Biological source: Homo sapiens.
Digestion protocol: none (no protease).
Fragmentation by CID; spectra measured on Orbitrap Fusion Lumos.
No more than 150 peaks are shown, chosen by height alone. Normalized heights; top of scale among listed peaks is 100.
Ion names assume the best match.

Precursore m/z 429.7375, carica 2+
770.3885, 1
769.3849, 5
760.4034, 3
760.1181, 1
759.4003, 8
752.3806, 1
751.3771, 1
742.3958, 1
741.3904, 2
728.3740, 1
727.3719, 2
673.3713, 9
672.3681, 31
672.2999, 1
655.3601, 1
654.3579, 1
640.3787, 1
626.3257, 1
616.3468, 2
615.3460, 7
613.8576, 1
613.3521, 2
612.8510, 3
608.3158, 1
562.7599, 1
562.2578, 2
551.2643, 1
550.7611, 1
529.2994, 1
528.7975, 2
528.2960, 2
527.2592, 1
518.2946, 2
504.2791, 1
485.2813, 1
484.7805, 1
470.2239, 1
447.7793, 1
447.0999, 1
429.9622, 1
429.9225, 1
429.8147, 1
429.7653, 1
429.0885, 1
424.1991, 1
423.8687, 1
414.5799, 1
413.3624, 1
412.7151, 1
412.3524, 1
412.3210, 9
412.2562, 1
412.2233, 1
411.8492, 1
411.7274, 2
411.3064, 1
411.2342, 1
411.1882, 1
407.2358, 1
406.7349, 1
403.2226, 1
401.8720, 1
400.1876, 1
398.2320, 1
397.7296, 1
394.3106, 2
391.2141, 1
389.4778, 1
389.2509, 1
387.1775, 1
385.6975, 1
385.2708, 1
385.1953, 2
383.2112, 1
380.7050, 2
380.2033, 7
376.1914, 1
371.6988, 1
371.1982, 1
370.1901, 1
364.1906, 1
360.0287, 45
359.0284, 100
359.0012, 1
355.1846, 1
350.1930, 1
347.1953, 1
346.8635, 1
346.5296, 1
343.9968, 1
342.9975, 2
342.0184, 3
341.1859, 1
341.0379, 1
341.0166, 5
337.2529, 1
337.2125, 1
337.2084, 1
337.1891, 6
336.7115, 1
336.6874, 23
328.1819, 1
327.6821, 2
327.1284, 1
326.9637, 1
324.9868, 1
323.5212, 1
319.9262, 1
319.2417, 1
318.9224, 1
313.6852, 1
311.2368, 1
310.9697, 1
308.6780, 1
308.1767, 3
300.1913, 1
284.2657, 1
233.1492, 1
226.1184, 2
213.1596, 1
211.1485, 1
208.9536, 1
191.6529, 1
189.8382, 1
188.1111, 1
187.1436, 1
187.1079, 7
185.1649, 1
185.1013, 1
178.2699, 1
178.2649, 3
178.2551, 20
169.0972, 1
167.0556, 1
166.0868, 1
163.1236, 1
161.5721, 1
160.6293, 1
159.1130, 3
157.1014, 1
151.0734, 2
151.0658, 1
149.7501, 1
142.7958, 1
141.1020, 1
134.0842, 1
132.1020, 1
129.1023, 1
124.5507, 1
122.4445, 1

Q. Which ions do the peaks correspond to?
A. y1 (132.1020); a2 (159.1130); b2-H2O (169.0972); b2 (187.1079); b2 isotope (188.1111); b3-H2O (226.1184); y2 (233.1492); y5++ (308.1767); y5++ isotope (308.6780); y6-H2O++ (327.6821); y6-H2O++ isotope (328.1819); y6++ (336.6874); y6++ isotope (337.1891); b4 (341.1859); b7-H2O++ (355.1846); b7++ (364.1906); y7-H2O++ (371.1982); y7-H2O++ isotope (371.6988); y7++ (380.2033); y7++ isotope (380.7050); y3 (389.2509); b5 (470.2239); y4 (518.2946); b6-H2O (608.3158); y5 (615.3460); y5 isotope (616.3468); b6 (626.3257); y6-H2O (654.3579); y6-H2O isotope (655.3601); y6 (672.3681); y6 isotope (673.3713); b7 (727.3719); b7 isotope (728.3740); y7-H2O (741.3904); y7-H2O isotope (742.3958); y7 (759.4003); y7 isotope (760.4034)

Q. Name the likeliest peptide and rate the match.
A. VSGPERTI, probability 99%

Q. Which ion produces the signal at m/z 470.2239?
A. m/z 470.2239, ion b5, the first 5 residues (VSGPE), charge 1+.

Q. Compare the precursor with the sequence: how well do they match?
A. We calculate m/z 429.7376, so the error is -0.3 ppm.